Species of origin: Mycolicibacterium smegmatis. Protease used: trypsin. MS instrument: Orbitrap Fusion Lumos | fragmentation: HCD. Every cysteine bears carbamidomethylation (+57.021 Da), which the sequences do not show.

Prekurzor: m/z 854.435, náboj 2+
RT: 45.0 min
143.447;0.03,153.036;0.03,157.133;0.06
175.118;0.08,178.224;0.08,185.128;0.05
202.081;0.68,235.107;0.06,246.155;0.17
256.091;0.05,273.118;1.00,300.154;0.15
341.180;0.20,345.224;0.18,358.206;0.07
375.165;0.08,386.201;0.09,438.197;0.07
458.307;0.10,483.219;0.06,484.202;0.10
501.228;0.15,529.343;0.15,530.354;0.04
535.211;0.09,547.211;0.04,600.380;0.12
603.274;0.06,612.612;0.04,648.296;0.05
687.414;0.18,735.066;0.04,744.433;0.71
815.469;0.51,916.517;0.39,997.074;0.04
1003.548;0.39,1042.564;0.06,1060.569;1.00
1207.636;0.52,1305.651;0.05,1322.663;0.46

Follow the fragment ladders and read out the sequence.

Charge 2+ and m/z 854.435 put the neutral mass of the precursor at 1706.855 Da.

Here is the y series, read from the C-terminus and starting from water plus a proton (19.018):
y1 175.118: +156.100 = R
y2 246.155: +71.037 = A
y3 345.224: +99.069 = V
y4 458.307: +113.083 = L/I
y5 529.343: +71.036 = A
y6 600.380: +71.037 = A
y7 687.414: +87.034 = S
y8 744.433: +57.019 = G
y9 815.469: +71.036 = A
y10 916.517: +101.048 = T
y11 1003.548: +87.031 = S
y12 1060.569: +57.021 = G
y13 1207.636: +147.067 = F
y14 1322.663: +115.027 = D
Subtract the last y ion from the whole peptide (MH+): 385.20 = an unassigned stretch

Start at 1.007 (a proton) and follow the b series from the N-terminus:
b2 202.081: +201.074 = a gap that could be N + S
b3 273.118: +71.037 = A
b4 386.201: +113.083 = L/I
b5 501.228: +115.027 = D
b6 648.296: +147.068 = F

Putting the steps together: [201.074]ALDFGSTAGSAALVAR. This is not a full sequence. Mass does not tell L from I, so L stands for either.

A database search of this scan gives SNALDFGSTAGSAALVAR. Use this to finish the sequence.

201.074: SN, 201.075 by calculation
Peptide mass: 1706.859 Da (calculated).

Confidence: confident
Peaks accounted for:
y(1)	175.12
y(2)	246.16
y(3)	345.22
y(4)	458.31
y(5)	529.34
y(6)	600.38
y(7)	687.41
y(8)	744.43
y(9)	815.47
y(10)	916.52
y(11)	1003.55
y(12)	1060.57
y(13)	1207.64
y(14)	1322.66
b(2)	202.08
b(3)	273.12
b(4)	386.20
b(5)	501.23
b(6)	648.30
y(12)-H2O	1042.56
b(3)-NH3	256.09
b(5)-H2O	483.22
b(5)-NH3	484.20
a(4)	358.21
AL-CO internal	157.13
AL internal	185.13
ALD internal	300.15